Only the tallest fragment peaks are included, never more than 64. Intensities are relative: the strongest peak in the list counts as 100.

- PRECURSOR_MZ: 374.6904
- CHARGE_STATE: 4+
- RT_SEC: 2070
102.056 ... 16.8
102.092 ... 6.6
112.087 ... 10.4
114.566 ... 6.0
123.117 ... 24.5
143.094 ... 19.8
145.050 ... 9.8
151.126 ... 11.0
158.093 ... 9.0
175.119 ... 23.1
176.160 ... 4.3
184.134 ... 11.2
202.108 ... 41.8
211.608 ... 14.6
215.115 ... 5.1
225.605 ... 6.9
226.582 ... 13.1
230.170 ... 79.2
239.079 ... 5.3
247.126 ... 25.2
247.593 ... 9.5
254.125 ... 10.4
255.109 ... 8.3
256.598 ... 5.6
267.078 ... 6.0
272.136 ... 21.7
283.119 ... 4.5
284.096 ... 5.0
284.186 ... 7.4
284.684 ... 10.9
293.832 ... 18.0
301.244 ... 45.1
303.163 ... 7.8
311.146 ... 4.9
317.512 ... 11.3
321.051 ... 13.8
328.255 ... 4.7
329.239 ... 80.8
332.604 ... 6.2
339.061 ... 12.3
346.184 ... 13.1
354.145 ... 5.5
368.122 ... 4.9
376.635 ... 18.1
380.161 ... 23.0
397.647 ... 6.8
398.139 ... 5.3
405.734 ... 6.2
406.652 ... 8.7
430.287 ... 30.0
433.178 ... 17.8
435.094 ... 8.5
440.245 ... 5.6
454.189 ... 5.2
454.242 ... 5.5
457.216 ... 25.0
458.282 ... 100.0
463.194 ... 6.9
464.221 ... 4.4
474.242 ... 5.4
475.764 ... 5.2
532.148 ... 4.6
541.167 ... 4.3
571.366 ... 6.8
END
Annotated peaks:
175.119,y1
346.184,y3
474.242,y4
406.652,y7++
463.194,y8++
329.239,b1
458.282,b2
571.366,b3
158.093,y1-NH3
272.136,y2-NH3
457.216,y4-NH3
397.647,y7-H2O++
398.139,y7-NH3++
454.189,y8-H2O++
301.244,a1
430.287,a2
339.061,internal AND[Cation:Ca]
102.056,immonium E
112.087,immonium R-NH3
230.170,intact tag
Rank 1: [TMT6plex]-VEIIANDQGNR + a calcium ion in place of two protons (+37.947 Da) (site open), fairly high

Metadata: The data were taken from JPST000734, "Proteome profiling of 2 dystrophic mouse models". Species of origin: Mus musculus. Sample details: strain: C57BL/6 background; material: tibialis anterior muscle; health: mixed: healthy and Duchenne muscular dystrophy models; time: 80 weeks of age; multiplexed genotypes: wild type, mdx, mdx52 (3 mice each); fraction: IEF fraction 32. The protein sample was treated with trypsin for digestion. Fragmentation was carried out by HCD, with Q Exactive as the instrument.